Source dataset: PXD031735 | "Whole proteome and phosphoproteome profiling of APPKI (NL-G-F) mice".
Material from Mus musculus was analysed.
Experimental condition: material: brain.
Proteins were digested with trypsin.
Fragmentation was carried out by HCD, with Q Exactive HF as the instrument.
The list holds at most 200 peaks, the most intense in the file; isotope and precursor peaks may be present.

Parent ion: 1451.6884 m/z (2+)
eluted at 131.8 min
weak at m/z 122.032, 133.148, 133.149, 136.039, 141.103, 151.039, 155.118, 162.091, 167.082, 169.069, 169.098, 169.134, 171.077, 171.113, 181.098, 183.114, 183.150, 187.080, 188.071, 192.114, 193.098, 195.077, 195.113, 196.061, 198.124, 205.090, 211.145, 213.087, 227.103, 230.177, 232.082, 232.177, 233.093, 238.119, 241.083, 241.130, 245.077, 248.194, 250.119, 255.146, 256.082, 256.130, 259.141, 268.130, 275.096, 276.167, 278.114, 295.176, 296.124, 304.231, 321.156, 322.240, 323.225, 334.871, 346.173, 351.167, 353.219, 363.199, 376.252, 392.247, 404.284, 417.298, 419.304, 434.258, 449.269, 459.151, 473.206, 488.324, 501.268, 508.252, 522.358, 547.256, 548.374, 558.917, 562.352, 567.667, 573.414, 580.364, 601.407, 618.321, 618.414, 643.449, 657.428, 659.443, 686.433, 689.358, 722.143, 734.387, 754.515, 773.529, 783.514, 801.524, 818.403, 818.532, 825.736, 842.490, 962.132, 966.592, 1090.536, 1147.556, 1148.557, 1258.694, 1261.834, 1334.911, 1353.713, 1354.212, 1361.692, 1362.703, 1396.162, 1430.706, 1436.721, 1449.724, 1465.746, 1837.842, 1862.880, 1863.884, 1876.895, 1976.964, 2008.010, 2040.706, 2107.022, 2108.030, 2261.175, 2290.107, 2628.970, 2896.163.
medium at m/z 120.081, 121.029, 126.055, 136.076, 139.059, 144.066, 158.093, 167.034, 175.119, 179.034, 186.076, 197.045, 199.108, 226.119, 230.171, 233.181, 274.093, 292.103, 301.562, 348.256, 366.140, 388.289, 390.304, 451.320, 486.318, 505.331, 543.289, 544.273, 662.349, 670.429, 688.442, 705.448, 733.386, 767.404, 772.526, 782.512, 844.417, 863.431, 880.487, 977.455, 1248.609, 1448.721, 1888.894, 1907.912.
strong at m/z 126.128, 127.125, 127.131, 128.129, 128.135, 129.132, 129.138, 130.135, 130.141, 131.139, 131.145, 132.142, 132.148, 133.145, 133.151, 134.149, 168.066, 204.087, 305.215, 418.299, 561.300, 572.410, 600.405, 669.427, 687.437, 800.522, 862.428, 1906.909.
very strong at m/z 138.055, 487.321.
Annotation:
ion	m/z
y1	175.119
y2	276.167
y3	363.199
y5	561.300
y6	662.349
y7	733.386
y8	862.428
y9	977.455
y10	1090.536
y11	1147.556
y12	1248.609
y13	1361.692
y14	1448.721
b1	418.299
y1-NH3	158.093
y2-NH3	259.141
y3-NH3	346.173
y5-H2O	543.289
y5-NH3	544.273
y8-H2O	844.417
y14-H2O	1430.706
y18-H3PO4	1906.909
y20-H3PO4	2107.022
b2-H3PO4	487.321
b3-H3PO4	600.405
b4-H3PO4	687.437
b4-H2O	767.404
b5-H3PO4	800.522
b5-H2O	880.487
a1	390.304
int. GL	171.113
int. TP-H2O	181.098
int. LP-CO	183.150
int. TP	199.108
int. LP	211.145
int. DE	245.077
imm Y	136.076
intact tag	305.215
tag reporter	126.128
tag reporter	127.125
tag reporter	127.131
tag reporter	128.129
tag reporter	128.135
tag reporter	129.132
tag reporter	129.138
tag reporter	130.135
tag reporter	130.141
tag reporter	131.139
tag reporter	131.145
tag reporter	132.142
tag reporter	132.148
tag reporter	133.145
tag reporter	133.148
tag reporter	133.149
tag reporter	133.151
tag reporter	134.149
b1 isotope	419.304
b2-H3PO4 isotope	488.324
b3-H3PO4 isotope	601.407
b4-H3PO4 isotope	688.442
y7 isotope	734.387
b5-H3PO4 isotope	801.524
y8 isotope	863.431
y11 isotope	1148.557
y13 isotope	1362.703
y14 isotope	1449.724
y18-H3PO4 isotope	1907.912
y20-H3PO4 isotope	2108.030
Likeliest peptide: [+304.2071]-LS[+79.9663]ISLPS[+79.9663]YESLTGLDEATPTSTR (medium); else [+304.2071]-LS[+79.9663]ISLPSYES[+79.9663]LTGLDEATPTSTR (very low)
From protein: Transmembrane protein 51 (Tmem51, Q99LG1); Measured neutral mass: 2901.362 Da